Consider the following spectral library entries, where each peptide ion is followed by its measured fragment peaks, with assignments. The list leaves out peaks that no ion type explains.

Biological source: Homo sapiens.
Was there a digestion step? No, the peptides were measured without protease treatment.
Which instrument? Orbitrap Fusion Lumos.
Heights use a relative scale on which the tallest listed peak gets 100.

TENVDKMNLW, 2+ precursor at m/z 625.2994
1019.495 <100>[y(8)] 1045.493 <63>[b(9)] 231.097 <63>[b(2)]
203.102 <59>[a(2)] 205.097 <56>[y(1)] 932.410 <49>[b(8)]
806.382 <44>[y(6)] 345.139 <27>[b(3)] 1002.471 <24>[y(8)-NH3]
159.091 <23>[W immonium] 318.180 <16>[y(2)] 905.453 <16>[y(7)]
1028.477 <15>[b(9)-NH3] 563.259 <12>[y(4)] 818.367 <11>[b(7)]
691.360 <10>[y(5)] 102.055 <9>[E immonium] 616.786 <8>[p-NH3²⁺]
487.268 <7>[KMNL internal] 444.208 <7>[b(4)] 559.234 <7>[b(5)]
800.358 <5>[b(7)-H2O] 104.053 <5>[M immonium] 915.385 <5>[b(8)-NH3]
416.212 <5>[a(4)]
Est. probability: 99%

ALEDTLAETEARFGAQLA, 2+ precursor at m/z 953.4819
1263.629 <100>[y(12)] 1192.591 <64>[y(11)] 1063.549 <39>[y(10)]
1376.708 <30>[y(13)] 962.504 <25>[y(9)] 833.461 <24>[y(8)]
1300.637 <24>[b(12)] 1575.757 <20>[b(15)] 530.244 <14>[b(5)]
643.329 <14>[b(6)] 185.128 <13>[b(2)] 512.234 <12>[b(5)-H2O]
1477.764 <12>[y(14)] 157.133 <12>[a(2)] 762.425 <10>[y(7)]
1174.581 <8>[y(11)-H2O] 625.319 <8>[b(6)-H2O] 752.869 <7>[b(14)²⁺]
429.198 <6>[b(4)] 404.193 <6>[FGAQ internal] 861.422 <5>[y(16)²⁺]
328.114 <5>[EDT-H2O internal] 401.205 <5>[a(4)] 314.170 <5>[b(3)]
346.123 <3>[EDT internal] 257.123 <3>[GAQ internal]
Est. probability: 99%

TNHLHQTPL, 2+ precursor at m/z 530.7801
229.154 <100>[y(2)] 832.404 <44>[b(7)] 814.394 <41>[b(7)-H2O]
731.357 <33>[b(6)] 603.298 <21>[b(5)] 353.156 <12>[b(3)]
466.238 <10>[b(4)] 110.071 <8>[H immonium] 804.414 <6>[a(7)]
330.202 <6>[y(3)] 575.305 <5>[a(5)] 251.149 <3>[HL internal]
349.161 <3>[HQT-H2O internal] 266.125 <3>[HQ internal] 845.457 <3>[y(7)]
414.229 <2>[y(7)-H2O²⁺] 132.102 <2>[y(1)] 216.097 <2>[b(2)]
335.145 <2>[b(3)-H2O] 703.360 <1>[a(6)] 458.263 <1>[y(4)]
367.171 <1>[HQT internal] 302.151 <1>[b(5)²⁺] 199.071 <1>[b(2)-NH3]
101.071 <1>[Q immonium] 199.107 <1>[TP internal] 171.112 <1>[TP-CO internal]
471.250 <1>[y(8)-H2O²⁺] 379.208 <1>[LHQ internal]
Est. probability: 99%

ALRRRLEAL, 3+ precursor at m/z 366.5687
1097.687 <100>[p] 878.530 <56>[b(7)-NH3] 913.568 <42>[y(7)]
895.556 <23>[b(7)] 949.567 <20>[b(8)-NH3] 867.561 <14>[a(7)]
896.534 <12>[y(7)-NH3] 749.489 <5>[b(6)-NH3] 132.102 <5>[y(1)]
1009.622 <4>[y(8)-NH3] 636.402 <4>[b(5)-NH3] 448.282 <3>[b(7)²⁺]
653.430 <3>[b(5)] 157.133 <2>[a(2)] 738.518 <2>[a(6)]
766.515 <2>[b(6)]
Est. probability: 99%